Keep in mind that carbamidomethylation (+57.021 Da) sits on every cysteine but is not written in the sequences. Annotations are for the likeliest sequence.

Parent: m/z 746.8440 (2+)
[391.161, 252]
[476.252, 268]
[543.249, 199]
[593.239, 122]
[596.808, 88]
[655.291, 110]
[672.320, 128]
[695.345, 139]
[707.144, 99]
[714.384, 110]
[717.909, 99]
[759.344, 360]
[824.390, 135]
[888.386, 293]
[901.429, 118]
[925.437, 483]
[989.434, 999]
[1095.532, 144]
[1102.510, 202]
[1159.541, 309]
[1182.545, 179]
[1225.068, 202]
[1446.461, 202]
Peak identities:
  391.16 b4+
  543.25 y9-NH3++
  655.29 y5-NH3+
  695.35 y6-CH4SO+
  759.34 y6+
  824.39 y7-CH4SO+
  888.39 y7+
  925.44 y8-CH4SO+
  989.43 y8+
  1102.51 y9+
  1159.54 y10+
Proposed sequence: FDAGLTESQM[Oxidation]IQH
Estimated confidence: 85%
Also possible: FDAGLTESQMIQH[Oxidation] (10%)
PTMs: oxidation on M10 | Mass error: +4.7 ppm | Share of listed intensity explained: 66% | Measured neutral mass: 1491.673 Da | Specificity: one end was not made by the enzyme

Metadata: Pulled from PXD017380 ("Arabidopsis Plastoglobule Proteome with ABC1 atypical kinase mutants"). Sample from Arabidopsis thaliana. Conditions of this sample: strain: Col-0; time: 2.5 weeks growth; medium: soil, 16 hour photoperiod. enzyme=trypsin. Instrument | Q Exactive.